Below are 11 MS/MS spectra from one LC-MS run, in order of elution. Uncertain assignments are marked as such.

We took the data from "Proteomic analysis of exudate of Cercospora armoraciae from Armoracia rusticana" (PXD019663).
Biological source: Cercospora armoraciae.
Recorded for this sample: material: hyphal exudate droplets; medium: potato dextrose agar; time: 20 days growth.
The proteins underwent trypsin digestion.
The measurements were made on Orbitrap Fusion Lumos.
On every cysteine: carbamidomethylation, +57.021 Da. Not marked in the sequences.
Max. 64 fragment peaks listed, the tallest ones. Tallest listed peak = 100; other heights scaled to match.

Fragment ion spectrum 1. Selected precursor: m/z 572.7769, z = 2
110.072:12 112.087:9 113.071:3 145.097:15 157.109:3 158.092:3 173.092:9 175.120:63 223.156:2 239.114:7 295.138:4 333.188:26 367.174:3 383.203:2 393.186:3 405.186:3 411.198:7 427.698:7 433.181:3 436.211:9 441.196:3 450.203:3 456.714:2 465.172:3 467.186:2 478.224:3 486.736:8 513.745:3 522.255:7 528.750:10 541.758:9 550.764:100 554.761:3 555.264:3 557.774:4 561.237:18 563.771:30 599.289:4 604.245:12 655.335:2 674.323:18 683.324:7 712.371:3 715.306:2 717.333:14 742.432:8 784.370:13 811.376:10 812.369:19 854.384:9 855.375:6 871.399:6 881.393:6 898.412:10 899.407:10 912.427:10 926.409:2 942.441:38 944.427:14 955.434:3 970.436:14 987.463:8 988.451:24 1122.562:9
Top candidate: no reliable match

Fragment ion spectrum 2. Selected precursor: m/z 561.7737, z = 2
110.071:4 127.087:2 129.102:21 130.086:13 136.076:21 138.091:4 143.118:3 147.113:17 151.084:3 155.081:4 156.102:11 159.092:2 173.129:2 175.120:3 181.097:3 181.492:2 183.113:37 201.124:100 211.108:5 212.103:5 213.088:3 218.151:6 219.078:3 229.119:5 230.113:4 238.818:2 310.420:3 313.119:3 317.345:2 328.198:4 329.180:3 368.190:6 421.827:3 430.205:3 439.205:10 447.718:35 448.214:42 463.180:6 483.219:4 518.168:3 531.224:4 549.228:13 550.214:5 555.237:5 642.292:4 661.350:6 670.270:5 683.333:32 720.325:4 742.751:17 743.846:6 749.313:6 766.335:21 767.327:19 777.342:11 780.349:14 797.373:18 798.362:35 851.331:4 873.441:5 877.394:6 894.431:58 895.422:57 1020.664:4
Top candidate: EVPNSIDQAK, carrying a sodium ion in place of a proton (+21.982 Da) at an undetermined site
Match probability: 90%
Next best: none
Fragment assignments:
129.102  y1-18
130.086  y1-17
147.113  y1
201.124  a2
211.108  b2-18
212.103  internal PN
218.151  y2
229.119  b2
328.198  y3-18
329.180  y3-17
439.205  y8-17^2+
447.718  y8^2+
483.219  y4
549.228  internal PNSID[Cation:Na]
683.333  y6
777.342  b7
780.349  y7-17
797.373  y7
877.394  y8-17
894.431  y8

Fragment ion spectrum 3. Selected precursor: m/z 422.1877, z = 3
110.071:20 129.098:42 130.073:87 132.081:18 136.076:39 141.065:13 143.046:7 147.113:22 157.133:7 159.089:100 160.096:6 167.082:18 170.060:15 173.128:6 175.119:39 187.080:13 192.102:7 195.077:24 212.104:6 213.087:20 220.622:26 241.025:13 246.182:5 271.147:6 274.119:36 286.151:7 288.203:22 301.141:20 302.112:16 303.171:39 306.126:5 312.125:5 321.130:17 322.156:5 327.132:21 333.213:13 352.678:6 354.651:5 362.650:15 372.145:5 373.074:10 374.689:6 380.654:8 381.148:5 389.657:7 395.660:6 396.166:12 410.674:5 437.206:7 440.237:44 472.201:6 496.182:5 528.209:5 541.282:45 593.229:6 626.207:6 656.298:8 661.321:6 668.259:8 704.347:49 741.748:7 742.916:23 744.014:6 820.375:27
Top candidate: EEDWYTHQR via the M+1 peak
Match probability: 90%
Next best: none
Formula: C55H74N16O19; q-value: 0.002
Fragment assignments:
110.071  immonium H
136.076  immonium Y
159.089  immonium W
175.119  y1
220.622  y3^2+
271.147  y4^2+
286.151  y2-17
352.678  y5^2+
437.206  y6-17^2+
440.237  y3
541.282  y4
704.347  y5

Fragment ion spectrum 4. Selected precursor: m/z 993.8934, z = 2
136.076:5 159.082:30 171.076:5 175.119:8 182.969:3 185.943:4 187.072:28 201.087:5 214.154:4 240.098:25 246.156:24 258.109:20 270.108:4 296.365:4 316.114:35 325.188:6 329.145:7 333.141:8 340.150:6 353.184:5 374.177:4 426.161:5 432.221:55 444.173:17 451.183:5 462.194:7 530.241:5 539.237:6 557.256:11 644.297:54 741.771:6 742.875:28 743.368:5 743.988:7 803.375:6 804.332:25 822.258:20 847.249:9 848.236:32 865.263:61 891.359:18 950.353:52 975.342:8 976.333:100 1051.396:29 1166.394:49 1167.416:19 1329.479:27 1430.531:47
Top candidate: DAEQLTYDCSCPDGEAR
Match probability: 99%
Next best: none
Formula: C78H119N23O34S2; Precursor mass error: -0.4 ppm; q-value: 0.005
Fragment assignments:
136.076  immonium Y
175.119  y1
187.072  b2
201.087  internal AE
240.098  internal EQ-18
246.156  y2
258.109  internal EQ
270.108  internal PDG
316.114  b3
329.145  internal AEQ
426.161  b4-18
432.221  y4
444.173  b4
557.256  b5
644.297  y6
804.332  y7
891.359  y8
1051.396  y9
1329.479  y11
1430.531  y12

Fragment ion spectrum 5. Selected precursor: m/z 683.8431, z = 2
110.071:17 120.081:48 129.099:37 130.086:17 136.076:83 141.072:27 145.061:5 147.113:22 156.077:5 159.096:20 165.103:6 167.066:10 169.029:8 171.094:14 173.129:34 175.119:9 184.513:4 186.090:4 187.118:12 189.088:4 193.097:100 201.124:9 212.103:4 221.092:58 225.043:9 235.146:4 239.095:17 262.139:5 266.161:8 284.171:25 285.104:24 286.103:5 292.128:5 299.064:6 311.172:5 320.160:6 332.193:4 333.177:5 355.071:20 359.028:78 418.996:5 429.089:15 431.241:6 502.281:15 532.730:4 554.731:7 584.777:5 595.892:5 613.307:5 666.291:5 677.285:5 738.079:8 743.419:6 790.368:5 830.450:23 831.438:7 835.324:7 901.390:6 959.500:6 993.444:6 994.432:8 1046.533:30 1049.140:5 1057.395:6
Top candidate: GYVSESLQAFHK via the M+1 peak
Match probability: 99%
Next best: none
Formula: C62H92N16O19; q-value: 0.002
Fragment assignments:
110.071  immonium H
120.081  immonium F
130.086  y1-17
136.076  immonium Y
147.113  y1
173.129  internal SL-28
193.097  a2
201.124  internal SL
221.092  b2
266.161  y2-18
284.171  y2
320.160  b3
431.241  y3
502.281  y4
613.307  y5-17
743.419  y6
830.450  y7
959.500  y8
1046.533  y9

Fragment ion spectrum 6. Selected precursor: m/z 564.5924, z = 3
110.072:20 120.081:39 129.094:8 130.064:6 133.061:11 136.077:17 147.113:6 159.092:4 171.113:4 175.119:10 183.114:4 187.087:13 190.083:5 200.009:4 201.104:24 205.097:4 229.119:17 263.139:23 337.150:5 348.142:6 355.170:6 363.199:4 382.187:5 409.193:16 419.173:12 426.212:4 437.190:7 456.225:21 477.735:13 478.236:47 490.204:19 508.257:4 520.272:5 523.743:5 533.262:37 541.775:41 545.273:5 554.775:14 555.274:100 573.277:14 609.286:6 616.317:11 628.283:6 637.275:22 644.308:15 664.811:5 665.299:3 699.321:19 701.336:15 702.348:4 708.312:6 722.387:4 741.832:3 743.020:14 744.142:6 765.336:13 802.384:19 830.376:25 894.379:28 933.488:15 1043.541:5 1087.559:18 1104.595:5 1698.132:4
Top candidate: RM[Oxidation]DAFAGEVANNHPF
Match probability: 99%
Next best: none
Formula: C73H106N22O23S; Precursor mass error: +1.9 ppm
Fragment assignments:
110.072  immonium H
120.081  immonium F
263.139  y2
355.170  b3-64
382.187  y3-18
419.173  b3
426.212  b4-64
437.190  internal ANNH
490.204  b4
523.743  b10-18^2+
573.277  b5-64
609.286  a5
628.283  y5
637.275  b5
699.321  y6
701.336  b7-64
708.312  b6
765.336  b7
830.376  b8-64
894.379  b8

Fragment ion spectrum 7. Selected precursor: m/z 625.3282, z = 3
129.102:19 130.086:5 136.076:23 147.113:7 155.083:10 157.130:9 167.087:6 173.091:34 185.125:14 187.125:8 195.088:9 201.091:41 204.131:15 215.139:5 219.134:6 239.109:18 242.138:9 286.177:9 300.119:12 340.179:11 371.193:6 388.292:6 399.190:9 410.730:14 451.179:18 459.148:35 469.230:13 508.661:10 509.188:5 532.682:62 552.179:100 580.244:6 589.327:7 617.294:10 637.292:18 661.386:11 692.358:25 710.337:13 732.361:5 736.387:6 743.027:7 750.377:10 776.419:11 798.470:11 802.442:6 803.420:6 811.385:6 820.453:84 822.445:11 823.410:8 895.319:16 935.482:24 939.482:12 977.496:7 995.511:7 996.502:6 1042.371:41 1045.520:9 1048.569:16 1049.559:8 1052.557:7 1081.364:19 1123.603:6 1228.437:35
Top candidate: THPSDVLALYDASDLKK via the M+1 peak
Match probability: 90%
Next best: none
Formula: C83H133N21O28; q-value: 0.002
Fragment assignments:
129.102  y1-18
130.086  y1-17
136.076  immonium Y
147.113  y1
239.109  b2
388.292  y3
637.292  b6
661.386  y6
732.361  b7-18
750.377  b7
776.419  y7
803.420  b8-18
939.482  y8
1052.557  y9
1123.603  y10

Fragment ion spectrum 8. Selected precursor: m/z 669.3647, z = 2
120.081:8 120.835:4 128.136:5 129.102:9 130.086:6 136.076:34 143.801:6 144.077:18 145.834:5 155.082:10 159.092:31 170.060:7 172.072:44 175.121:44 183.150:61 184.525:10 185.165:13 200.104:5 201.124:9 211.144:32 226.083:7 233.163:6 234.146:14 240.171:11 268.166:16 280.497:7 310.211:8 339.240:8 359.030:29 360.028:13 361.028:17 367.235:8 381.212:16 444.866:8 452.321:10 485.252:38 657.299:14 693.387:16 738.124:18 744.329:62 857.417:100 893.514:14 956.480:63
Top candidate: IGPIVISGDFYR via the M+1 peak
Match probability: 99%
Next best: none
Formula: C63H97N15O17; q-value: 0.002
Fragment assignments:
120.081  immonium F
136.076  immonium Y
155.082  internal GP
175.121  y1
183.150  internal PI-28
201.124  internal IS
211.144  internal PI
240.171  a3
268.166  b3
310.211  internal PIV
367.235  internal GPIV
485.252  y3
657.299  y5
744.329  y6
857.417  y7
956.480  y8

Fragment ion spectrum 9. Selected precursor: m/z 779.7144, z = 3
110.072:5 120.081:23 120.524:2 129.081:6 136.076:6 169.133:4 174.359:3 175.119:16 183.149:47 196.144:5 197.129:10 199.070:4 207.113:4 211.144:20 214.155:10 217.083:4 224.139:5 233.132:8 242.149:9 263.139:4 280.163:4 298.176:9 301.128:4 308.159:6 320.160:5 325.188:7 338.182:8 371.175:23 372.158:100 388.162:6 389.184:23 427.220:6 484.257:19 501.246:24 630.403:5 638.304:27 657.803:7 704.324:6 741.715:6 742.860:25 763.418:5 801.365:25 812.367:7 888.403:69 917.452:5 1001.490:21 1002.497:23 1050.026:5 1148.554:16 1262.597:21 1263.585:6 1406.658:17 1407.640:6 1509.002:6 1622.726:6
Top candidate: QLM[Oxidation]LPISEGSGGFISYHYYR via the M+3 peak
Match probability: 99%
Next best: none
Formula: C107H156N26O31S
Fragment assignments:
110.072  immonium H
120.081  immonium F
136.076  immonium Y
175.119  y1
183.149  internal LP-28
199.070  internal SE-18
211.144  internal LP
214.155  a2
217.083  internal SE
224.139  b2-18
242.149  b2
280.163  internal PIS-18
298.176  internal PIS
301.128  internal YH
325.188  b3-64
338.182  y2
371.175  b3-18
372.158  b3-17
388.162  internal SYH
389.184  b3
427.220  internal PISE
484.257  b4-18
501.246  y3
638.304  y4
801.365  y5
888.403  y6
917.452  b17^2+
1001.490  y7
1002.497  y7 13C
1148.554  y8
1262.597  y10
1406.658  y12
1622.726  y14

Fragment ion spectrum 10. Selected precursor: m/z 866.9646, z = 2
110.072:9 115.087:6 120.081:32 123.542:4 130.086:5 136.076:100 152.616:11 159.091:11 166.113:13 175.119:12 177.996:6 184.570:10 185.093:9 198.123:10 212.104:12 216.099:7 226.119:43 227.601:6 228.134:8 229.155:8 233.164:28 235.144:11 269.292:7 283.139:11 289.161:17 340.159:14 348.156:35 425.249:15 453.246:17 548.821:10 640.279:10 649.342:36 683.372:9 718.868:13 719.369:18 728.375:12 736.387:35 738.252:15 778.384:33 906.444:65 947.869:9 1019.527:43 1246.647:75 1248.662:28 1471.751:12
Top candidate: FLPQGGLIQEFNVGGR via the M+1 peak
Match probability: 99%
Next best: none
Formula: C79H122N22O22; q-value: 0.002
Fragment assignments:
120.081  immonium F
175.119  y1
198.123  internal PQ-28
226.119  internal PQ
228.134  internal GGL
233.164  a2
283.139  internal PQG
289.161  y3
340.159  internal PQGG
453.246  internal PQGGL
649.342  y6
736.387  y14^2+
778.384  y7
906.444  y8
1019.527  y9
1246.647  y12

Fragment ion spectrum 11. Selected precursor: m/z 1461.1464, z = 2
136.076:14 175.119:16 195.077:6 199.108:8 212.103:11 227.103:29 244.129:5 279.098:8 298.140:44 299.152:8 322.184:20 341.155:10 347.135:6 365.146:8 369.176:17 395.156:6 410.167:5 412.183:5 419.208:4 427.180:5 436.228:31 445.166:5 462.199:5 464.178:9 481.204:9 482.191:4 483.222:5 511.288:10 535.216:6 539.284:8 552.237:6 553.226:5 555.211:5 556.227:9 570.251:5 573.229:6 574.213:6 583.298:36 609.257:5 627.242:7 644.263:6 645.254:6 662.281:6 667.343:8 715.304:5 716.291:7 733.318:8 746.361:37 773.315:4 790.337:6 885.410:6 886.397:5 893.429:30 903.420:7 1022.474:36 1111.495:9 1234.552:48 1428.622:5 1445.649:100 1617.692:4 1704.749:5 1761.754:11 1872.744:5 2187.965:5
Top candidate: YSNPEAAGLQQGSGDPNPDEFYFNFR via the M+1 peak
Match probability: 99%
Next best: none
Formula: C130H178N34O44; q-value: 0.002
Fragment assignments:
136.076  immonium Y
175.119  y1
199.108  internal PE-28
212.103  internal NP
227.103  internal PE
298.140  internal PEA
322.184  y2
347.135  b3-18
365.146  b3
369.176  internal PEAA
412.183  internal NPEA
419.208  y3-17
436.228  y3
462.199  b4
539.284  internal PEAAGL
553.226  internal PNPDE
555.211  internal DEFY
573.229  b5-18
574.213  b5-17
583.298  y4
644.263  b6-18
645.254  b6-17
662.281  b6
715.304  b7-18
716.291  b7-17
733.318  b7
746.361  y5
773.315  b8-17
790.337  b8
885.410  b9-18
886.397  b9-17
893.429  y6
903.420  b9
1022.474  y7
1234.552  y9
1428.622  y11-17
1445.649  y11
1617.692  y13
1761.754  y15
2187.965  y19